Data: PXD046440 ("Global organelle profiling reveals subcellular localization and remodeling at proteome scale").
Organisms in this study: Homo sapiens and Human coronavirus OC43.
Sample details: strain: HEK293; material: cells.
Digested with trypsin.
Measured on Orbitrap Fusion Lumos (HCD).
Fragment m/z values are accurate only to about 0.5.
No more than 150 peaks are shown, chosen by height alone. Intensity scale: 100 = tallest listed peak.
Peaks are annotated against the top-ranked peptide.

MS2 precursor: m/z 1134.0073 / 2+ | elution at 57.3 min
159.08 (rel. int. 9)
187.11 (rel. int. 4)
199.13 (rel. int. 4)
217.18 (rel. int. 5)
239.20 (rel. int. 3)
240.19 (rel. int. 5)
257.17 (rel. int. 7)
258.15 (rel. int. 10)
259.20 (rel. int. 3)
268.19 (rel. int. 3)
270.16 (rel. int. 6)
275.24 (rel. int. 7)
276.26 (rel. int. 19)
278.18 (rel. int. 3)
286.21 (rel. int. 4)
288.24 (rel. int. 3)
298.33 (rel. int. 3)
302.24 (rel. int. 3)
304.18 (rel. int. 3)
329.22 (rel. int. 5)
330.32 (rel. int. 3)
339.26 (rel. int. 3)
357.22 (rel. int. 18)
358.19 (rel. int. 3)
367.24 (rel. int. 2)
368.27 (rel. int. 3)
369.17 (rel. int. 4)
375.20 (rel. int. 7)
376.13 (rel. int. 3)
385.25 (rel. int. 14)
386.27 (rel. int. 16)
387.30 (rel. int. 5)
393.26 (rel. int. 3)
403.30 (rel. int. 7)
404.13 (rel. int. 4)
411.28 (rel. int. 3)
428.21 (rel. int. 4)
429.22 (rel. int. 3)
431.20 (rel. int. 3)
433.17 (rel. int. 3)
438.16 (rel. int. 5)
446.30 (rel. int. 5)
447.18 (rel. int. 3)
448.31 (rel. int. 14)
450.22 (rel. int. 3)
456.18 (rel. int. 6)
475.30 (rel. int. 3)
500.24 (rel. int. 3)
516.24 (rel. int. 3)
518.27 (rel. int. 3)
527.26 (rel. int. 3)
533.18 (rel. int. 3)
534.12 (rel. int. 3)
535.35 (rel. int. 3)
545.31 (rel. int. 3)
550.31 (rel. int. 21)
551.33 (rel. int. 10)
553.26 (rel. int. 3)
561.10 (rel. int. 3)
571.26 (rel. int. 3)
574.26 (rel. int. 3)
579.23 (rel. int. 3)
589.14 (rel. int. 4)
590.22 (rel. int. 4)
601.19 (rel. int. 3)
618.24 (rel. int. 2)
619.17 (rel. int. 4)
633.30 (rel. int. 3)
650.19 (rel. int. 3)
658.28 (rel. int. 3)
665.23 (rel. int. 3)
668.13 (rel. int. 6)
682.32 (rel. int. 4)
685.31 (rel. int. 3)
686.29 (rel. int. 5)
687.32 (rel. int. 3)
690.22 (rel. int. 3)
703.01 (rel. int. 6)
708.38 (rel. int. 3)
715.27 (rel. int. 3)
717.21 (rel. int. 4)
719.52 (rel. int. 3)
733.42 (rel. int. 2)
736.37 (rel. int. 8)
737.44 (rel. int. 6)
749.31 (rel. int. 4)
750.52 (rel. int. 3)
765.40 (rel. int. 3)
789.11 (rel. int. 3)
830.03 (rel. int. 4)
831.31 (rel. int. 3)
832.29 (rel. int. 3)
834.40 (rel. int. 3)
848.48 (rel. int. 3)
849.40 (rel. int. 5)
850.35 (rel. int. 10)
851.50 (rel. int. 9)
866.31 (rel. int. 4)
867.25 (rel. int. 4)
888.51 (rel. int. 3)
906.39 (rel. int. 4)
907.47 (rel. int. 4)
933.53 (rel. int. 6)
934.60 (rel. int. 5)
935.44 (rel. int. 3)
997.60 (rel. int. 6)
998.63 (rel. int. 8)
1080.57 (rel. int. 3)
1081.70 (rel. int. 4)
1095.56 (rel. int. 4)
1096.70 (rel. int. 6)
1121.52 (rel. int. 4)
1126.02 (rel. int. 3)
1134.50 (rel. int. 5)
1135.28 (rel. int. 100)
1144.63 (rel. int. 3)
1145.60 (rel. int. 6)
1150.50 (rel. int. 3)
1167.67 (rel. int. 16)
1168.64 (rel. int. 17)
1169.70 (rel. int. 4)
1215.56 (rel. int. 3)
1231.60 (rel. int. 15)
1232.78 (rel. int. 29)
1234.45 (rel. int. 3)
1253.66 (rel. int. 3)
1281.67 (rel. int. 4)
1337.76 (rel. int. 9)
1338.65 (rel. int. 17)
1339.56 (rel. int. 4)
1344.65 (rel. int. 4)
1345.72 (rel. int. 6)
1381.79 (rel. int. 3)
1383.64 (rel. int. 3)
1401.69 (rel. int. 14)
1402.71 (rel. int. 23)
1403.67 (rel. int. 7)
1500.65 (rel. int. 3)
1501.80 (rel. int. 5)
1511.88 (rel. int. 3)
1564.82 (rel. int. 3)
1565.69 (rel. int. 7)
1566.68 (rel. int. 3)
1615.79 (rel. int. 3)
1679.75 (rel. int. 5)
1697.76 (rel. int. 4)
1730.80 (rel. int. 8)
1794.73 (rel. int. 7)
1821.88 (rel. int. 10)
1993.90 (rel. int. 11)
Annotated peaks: y(2) +QK = 275.24; y(3) +Q = 403.30; y(4) +F = 550.31; y(5) +W = 736.37; y(6) +N = 850.35; y(7) +M[Oxidation] = 997.60; y(8) +F = 1144.63; y(9) +S = 1231.60; y(10) +I = 1344.65; y(11) +G = 1401.69; y(12) +Y = 1564.82; b(3) +ASE = 288.24; b(4) +S = 375.20; b(6) +VD = 589.14; b(8) +NY = 866.31; y(2)-H2O = 257.17; y(2)-NH3 = 258.15; y(3)-H2O = 385.25; y(11)-H2O = 1383.64; b(3)-H2O = 270.16; b(4)-H2O = 357.22; b(5)-H2O = 456.18; b(6)-H2O = 571.26; b(7)-H2O = 685.31; b(7)-NH3 = 686.29; b(8)-NH3 = 849.40; b(9)-NH3 = 906.39; a(5) = 446.30; b(4)-H2O M+1 = 358.19; y(4) M+1 = 551.33; b(7)-NH3 M+1 = 687.32
Proposed peptide: ASESVDNYGISFM[Oxidation]NWFQQK 99%
PTMs: oxidation on M13; Chemical formula: C101H143N25O33S; Error: -0.0 ppm; Explained intensity: 24%; Cleavages seen: 14 of 18; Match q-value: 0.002; Precursor neutral mass: 2266.000 Da; Order taken from the database: A1-E3, V5-D6, Q18-K19